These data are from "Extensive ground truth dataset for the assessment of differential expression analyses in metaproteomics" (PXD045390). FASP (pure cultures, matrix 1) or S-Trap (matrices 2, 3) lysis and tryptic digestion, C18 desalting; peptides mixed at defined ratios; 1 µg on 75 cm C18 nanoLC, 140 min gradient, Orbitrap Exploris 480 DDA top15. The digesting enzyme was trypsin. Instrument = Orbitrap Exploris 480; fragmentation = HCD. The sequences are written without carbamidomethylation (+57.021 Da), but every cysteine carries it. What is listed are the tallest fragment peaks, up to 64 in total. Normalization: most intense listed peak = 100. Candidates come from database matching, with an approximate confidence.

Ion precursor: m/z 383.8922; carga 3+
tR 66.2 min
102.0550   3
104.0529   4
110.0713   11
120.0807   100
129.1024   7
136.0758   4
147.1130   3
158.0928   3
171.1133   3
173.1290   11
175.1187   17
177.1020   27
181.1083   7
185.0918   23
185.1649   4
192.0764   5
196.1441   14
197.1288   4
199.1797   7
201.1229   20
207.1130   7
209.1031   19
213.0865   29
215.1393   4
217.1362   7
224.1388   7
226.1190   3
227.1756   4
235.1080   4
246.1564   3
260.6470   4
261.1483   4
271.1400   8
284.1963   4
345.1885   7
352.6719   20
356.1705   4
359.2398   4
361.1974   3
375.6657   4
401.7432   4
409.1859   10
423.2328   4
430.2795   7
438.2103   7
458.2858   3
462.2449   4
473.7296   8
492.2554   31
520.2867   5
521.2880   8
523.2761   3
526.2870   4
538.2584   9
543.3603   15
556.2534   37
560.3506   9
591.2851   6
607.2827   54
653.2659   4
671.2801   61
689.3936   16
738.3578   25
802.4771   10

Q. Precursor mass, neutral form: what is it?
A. M = (m/z − 1.00728) × 3 = 1148.655 Da.

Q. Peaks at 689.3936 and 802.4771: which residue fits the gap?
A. The interval measures 113.0835 and matches leucine or isoleucine (L/I), residue mass 113.0841.

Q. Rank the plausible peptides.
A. FSIIESGLKR
Match probability: 0.99

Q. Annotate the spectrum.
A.
175.12: y1
560.35: y5
689.39: y6
802.48: y7
401.74: y7(2+)
458.29: y8(2+)
235.11: b2
158.09: y1-17
207.11: a2
102.06: immonium E
120.08: immonium F

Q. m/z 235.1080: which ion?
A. Peak m/z 235.1080 -> b2: the first 2 residues (FS), charge 1+.

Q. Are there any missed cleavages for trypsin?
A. The missed-cleavage count is 1, with no cut after K9.

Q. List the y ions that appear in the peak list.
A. y1, y5, y6, y7 and y8.